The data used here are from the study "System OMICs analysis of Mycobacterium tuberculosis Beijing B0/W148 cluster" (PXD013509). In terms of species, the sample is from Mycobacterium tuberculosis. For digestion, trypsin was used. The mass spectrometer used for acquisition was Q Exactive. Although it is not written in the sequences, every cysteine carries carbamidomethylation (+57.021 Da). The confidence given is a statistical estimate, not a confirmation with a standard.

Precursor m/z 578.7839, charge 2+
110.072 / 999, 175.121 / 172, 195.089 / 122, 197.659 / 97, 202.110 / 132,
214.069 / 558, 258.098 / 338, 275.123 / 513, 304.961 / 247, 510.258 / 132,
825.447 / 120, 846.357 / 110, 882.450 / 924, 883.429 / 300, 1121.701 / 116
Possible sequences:
1) HHGLAAEHER | probable, 90%
Mods: none
Error: -0.1 ppm
Cleavages seen: 3 of 9
Stretches of unproven order: G3-E9
Annotated peaks: y1 175.121, y8 882.450, y9^2 510.258, b2 275.123, internal-HG 195.089, immonium H 110.072